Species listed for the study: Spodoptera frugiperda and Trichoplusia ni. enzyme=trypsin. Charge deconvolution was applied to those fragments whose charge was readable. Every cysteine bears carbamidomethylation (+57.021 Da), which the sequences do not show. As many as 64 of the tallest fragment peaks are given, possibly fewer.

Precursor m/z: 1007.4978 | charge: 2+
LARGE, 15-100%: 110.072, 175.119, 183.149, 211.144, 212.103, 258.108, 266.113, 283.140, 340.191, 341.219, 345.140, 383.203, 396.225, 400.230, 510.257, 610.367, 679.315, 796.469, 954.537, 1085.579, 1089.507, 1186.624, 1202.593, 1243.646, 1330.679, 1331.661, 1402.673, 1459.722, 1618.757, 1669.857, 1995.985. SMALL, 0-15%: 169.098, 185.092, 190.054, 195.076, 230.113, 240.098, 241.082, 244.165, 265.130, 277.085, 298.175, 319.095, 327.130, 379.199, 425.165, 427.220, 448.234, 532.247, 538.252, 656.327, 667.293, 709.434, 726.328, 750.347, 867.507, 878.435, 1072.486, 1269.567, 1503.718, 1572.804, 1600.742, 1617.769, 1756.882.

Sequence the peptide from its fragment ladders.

For the precursor at m/z 1007.4978 in charge state 2+, the neutral mass is 2012.981 Da.

y series (read from the C-terminus; start 19.018, water plus a proton):
y1 175.119: +156.101 = R
y3 400.230: +225.111 = a gap consistent with P + Q
y5 610.367: +210.137 = a gap consistent with L/I + P
y6 709.434: +99.067 = V
y7 796.469: +87.035 = S
y8 867.507: +71.038 = A
y9 954.537: +87.030 = S
y10 1085.579: +131.042 = M
y11 1186.624: +101.045 = T
y12 1243.646: +57.022 = G
y13 1330.679: +87.033 = S
y14 1459.722: +129.043 = E
y15 1572.804: +113.082 = L/I
y16 1669.857: +97.053 = P
y17 1756.882: +87.025 = S
Interval from the last y ion to the full peptide (MH+): 257.11 = a gap consistent with A + W, or E + Q

b series from the N-terminal end, starting value H+ (1.007):
b2 258.108: +257.101 = a gap consistent with A + W, or C(+57.02) + P, or E + Q
b3 345.140: +87.032 = S

Sequence with mass gaps: [gap 257.101]SPLESGTMSASV[gap 210.137][gap 225.111]R. Any L could be I.

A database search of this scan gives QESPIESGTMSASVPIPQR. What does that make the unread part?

257.101 = QE (calculated 257.101)
210.137 = PI (calculated 210.137)
225.111 = PQ (calculated 225.111)
Calculated mass 2012.984 Da; observed 2012.981 Da.

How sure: 99%
Assigned peaks:
175.12: y1
183.15: int PI-CO
185.09: int SP
211.14: int PI
230.11: a2
240.10: b2-H2O
241.08: b2-NH3
258.11: b2
298.18: int SPI
327.13: b3-H2O
345.14: b3
383.20: y3-NH3
400.23: y3
425.17: b4-NH3
427.22: int ESPI
538.25: b5-NH3
610.37: y5
667.29: b6-NH3
709.43: y6
796.47: y7
867.51: y8
954.54: y9
1085.58: y10
1186.62: y11
1243.65: y12
1330.68: y13
1459.72: y14
1572.80: y15
1669.86: y16
1756.88: y17